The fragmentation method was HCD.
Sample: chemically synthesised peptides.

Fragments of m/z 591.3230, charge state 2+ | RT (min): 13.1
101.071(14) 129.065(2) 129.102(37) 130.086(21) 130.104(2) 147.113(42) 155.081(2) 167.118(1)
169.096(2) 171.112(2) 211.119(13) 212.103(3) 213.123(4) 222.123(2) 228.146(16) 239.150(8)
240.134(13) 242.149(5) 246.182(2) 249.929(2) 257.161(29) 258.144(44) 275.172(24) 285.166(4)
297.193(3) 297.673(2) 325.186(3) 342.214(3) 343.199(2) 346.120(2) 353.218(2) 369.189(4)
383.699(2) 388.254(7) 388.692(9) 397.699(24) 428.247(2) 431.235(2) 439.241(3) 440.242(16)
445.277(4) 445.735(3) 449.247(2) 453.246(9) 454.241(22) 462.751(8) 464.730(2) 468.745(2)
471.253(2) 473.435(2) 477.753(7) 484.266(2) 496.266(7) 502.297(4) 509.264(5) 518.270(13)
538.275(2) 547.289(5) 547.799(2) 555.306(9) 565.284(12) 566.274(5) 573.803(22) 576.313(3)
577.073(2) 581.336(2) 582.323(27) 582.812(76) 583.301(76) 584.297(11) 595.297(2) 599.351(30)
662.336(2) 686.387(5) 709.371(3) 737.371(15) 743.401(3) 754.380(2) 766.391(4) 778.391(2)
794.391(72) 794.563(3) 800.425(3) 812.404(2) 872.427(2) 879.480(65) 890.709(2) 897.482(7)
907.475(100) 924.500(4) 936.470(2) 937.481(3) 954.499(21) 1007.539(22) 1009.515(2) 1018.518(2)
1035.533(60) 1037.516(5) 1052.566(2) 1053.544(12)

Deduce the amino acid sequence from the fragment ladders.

Precursor m/z 591.3230, charge 2+, neutral mass 1180.631 Da.

y ladder, read from the C-terminal end, beginning with water plus a proton (19.018):
y1 147.113: +128.095 = K
y2 275.172: +128.059 = Q
y3 388.254: +113.082 = L/I
y4 445.277: +57.023 = G
y5 502.297: +57.020 = G
y6 599.351: +97.054 = P
y7 686.387: +87.036 = S
y8 743.401: +57.014 = G
y9 800.425: +57.024 = G
y10 897.482: +97.057 = P
y11 954.499: +57.017 = G
MH+ minus the last y ion: 227.14 = a gap that could be A + R, or L/I + N, or Q + V

b series from the N-terminal end, starting value H+ (1.007):
b2 228.146: +227.139 = a gap that could be A + R, or L/I + N, or Q + V
b3 285.166: +57.020 = G
b5 439.241: +154.075 = a gap that could be G + P
b6 496.266: +57.025 = G
b7 583.301: +87.035 = S
b9 737.371: +154.070 = a gap that could be G + P
b10 794.391: +57.020 = G
b11 907.475: +113.084 = L/I
b12 1035.533: +128.058 = Q
Beyond the last b ion, up to the whole peptide (MH+, less water): 128.10 = K

That gives {227.139}GPGGSPGGLQK; these steps do not settle the rest. Mass does not tell L from I, so L stands for either.

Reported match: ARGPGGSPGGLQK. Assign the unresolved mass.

227.139: AR, 227.138 by calculation
Its calculated mass is 1180.631 Da, and the precursor gives 1180.631.

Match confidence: 99%
Peak labels:
mz,ion
907.475,b11
583.301,b7
582.812,parent-NH3++
794.391,b10
879.480,a11
1035.533,b12
258.144,y2-NH3
147.113,y1
129.102,y1-H2O
599.351,y6
257.161,y2-H2O
582.323,parent-H2O++
275.172,y2
397.699,b10++
454.241,b11++
1007.539,a12
954.499,y11
130.086,y1-NH3
228.146,b2
440.242,y10-H2O++
737.371,b9
101.071,imm(Q)
211.119,b2-NH3
518.270,b12++
565.284,b7-H2O
388.692,b10-H2O++
453.246,int. PGGLQ
388.254,y3
496.266,b6
897.482,y10
477.753,y11++
509.264,b12-H2O++
242.149,int. LQ
547.289,y12-NH3++
686.387,y7
566.274,b7-NH3
445.277,y4
502.297,y5
285.166,b3
766.391,a10
369.189,b9++
439.241,b5
212.103,int. GPG
800.425,y9
937.481,y11-NH3
743.401,y8
325.186,int. PGGL
709.371,a9
449.247,y10++
428.247,y4-NH3
171.112,int. GL
130.104,y1-H2O M+1
662.336,b8-H2O
155.081,int. GP
468.745,y11-H2O++